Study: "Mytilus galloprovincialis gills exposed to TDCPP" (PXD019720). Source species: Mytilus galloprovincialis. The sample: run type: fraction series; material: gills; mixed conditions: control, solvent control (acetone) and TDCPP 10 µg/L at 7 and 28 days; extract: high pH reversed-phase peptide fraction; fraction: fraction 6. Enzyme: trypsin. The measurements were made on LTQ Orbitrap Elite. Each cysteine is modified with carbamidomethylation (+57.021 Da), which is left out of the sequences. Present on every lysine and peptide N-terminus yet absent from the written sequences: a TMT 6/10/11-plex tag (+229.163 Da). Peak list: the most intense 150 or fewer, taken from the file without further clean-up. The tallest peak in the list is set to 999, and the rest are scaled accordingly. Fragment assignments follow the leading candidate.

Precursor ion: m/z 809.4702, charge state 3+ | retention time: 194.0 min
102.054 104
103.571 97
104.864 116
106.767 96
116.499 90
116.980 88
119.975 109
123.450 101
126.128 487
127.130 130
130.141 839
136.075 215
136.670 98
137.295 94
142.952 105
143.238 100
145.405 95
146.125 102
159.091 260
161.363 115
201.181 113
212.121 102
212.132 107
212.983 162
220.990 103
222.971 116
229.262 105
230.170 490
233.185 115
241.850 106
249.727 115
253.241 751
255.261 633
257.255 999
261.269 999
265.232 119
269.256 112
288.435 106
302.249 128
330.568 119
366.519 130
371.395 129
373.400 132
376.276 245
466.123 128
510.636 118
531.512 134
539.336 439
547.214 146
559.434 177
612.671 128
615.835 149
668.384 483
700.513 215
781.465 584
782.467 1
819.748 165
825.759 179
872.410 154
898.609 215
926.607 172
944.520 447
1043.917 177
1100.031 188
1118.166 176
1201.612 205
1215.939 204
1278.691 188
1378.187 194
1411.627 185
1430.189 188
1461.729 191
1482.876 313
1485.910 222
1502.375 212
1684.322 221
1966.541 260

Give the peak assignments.
102.054 immonium E, 126.128 tag reporter, 127.130 tag reporter, 130.141 tag reporter, 136.075 immonium Y, 159.091 immonium W, 230.170 whole tag, 376.276 y_1+, 539.336 y_2+, 559.434 a_1+, 668.384 y_3+, 700.513 b_2+, 781.465 y_4+, 782.467 y_4+ M+1, 898.609 a_4+, 926.607 b_4+, 944.520 y_5+, 1201.612 y_7+, 1482.876 b_8+

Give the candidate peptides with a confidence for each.
KLPEWLEQYIEYK - very strong, 99%

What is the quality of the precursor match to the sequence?
The theoretical m/z is 809.4695, which gives an error of +0.9 ppm.

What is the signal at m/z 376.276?
The m/z 376.276 peak is y_1+, meaning the last residue (K), charge 1+.

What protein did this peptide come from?
EF-hand domain-containing protein (MGAL_10B007639, A0A8B6D2T9), residues 164 to 176 (other genes whose proteins hold it: 1).

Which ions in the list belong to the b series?
b2, b4 and b8.